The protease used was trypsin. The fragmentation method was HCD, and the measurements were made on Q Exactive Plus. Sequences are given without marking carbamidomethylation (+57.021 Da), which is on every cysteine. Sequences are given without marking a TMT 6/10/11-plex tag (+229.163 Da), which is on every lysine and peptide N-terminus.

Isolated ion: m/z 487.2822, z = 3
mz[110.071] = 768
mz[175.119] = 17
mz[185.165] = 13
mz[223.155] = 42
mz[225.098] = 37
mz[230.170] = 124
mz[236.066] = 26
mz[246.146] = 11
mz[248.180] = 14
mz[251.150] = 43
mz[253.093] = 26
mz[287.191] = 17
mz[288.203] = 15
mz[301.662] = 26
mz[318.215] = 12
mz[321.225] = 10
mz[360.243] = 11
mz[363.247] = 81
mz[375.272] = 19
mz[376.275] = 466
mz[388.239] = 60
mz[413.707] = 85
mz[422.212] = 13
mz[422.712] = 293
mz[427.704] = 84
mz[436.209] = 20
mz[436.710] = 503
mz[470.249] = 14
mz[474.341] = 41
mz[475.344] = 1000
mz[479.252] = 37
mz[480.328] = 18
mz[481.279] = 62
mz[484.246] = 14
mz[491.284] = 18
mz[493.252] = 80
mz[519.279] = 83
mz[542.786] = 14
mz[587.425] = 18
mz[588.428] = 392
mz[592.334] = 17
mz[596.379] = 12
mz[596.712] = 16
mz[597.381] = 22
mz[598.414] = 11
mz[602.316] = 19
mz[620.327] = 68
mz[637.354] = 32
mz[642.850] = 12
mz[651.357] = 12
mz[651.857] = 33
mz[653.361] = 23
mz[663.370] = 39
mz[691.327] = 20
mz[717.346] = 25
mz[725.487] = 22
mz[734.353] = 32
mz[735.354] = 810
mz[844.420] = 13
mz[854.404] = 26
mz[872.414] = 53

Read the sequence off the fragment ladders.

The precursor has m/z 487.2822 and charge 3+, which gives a neutral mass of 1458.825 Da.

The y ions, taken from the C-terminus, build up from water plus a proton (19.018):
y1 376.275: +357.257 = K(+229.16)
y2 475.344: +99.069 = V
y3 588.428: +113.084 = L/I
y4 725.487: +137.059 = H
Step from the final y ion to the whole peptide (MH+): 734.35 = an open gap

b fragments, read from the N-terminus, starting with one proton (1.007):
b1 287.191: +286.184 = G with the terminal +229.16
b2 388.239: +101.048 = T
b3 519.279: +131.040 = M
b4 620.327: +101.048 = T
b5 735.354: +115.027 = D
b6 872.414: +137.060 = H
Difference between MH+ less water and the last b ion: 569.41 = an open gap

Calculated mass 1458.827 Da; matched peptide GTMTDHLVK. Caveat: nothing in these steps tells L from I.

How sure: 99%
Peak assignments: y1 at 376.275, y2 at 475.344, y3 at 588.428, y4 at 725.487, y4^2 at 363.247, b1 at 287.191, b2 at 388.239, b3 at 519.279, b4 at 620.327, b5 at 735.354, b6 at 872.414, b6^2 at 436.710, b7^2 at 493.252, b8^2 at 542.786, b4-H2O at 602.316, b5-H2O at 717.346, b6-H2O at 854.404, b6-H2O^2 at 427.704, b7-H2O^2 at 484.246, a2 at 360.243, a3 at 491.284, a4 at 592.334, a6 at 844.420, prec-H2O^3 at 481.279, internal HL-CO at 223.155, internal DH-CO at 225.098, internal HL at 251.150, internal DH at 253.093, imm. H at 110.071, cleaved tag at 230.170